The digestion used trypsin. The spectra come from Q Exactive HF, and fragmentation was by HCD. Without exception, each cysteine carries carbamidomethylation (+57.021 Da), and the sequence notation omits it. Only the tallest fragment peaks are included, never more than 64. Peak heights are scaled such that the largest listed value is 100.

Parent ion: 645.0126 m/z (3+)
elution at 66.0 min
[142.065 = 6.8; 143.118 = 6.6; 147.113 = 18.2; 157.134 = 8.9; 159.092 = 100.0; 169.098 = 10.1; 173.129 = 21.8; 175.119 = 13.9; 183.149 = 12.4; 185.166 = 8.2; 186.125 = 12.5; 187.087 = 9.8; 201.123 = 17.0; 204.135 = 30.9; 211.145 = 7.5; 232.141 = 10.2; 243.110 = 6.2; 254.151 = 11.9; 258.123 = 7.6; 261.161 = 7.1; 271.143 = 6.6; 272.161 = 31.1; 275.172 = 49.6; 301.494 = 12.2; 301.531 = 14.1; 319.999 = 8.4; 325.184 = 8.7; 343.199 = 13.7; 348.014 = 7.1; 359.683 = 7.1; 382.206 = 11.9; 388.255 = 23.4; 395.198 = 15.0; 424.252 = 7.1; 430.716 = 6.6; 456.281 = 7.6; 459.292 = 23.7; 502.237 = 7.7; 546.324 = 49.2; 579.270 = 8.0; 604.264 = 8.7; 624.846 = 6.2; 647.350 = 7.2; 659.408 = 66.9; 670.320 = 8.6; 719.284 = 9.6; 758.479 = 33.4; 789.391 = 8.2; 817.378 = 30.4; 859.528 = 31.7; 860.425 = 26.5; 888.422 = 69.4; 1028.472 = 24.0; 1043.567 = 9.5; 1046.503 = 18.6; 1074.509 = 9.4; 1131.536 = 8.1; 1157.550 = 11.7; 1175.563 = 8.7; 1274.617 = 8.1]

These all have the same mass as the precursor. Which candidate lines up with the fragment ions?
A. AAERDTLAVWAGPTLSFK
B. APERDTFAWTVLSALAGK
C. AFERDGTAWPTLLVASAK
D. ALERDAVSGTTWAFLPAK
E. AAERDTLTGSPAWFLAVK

Best fit: B

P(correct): 99%
Ion assignments:
- y1, 147.11
- W immonium, 159.09
- b2, 169.10
- internal TV-CO, 173.13
- y2-H2O, 186.13
- internal TV, 201.12
- y2, 204.14
- internal LSA-H2O, 254.15
- internal AW, 258.12
- internal LSA, 272.16
- y3, 275.17
- internal SALA, 343.20
- y4, 388.26
- y5, 459.29
- y6, 546.32
- b10-H2O 2+, 579.27
- y7, 659.41
- b6, 670.32
- y8, 758.48
- a7, 789.39
- b7, 817.38
- y9, 859.53
- a8, 860.43
- b8, 888.42
- a9, 1046.50
- b9, 1074.51
- b10-H2O, 1157.55
- b10, 1175.56
- b11, 1274.62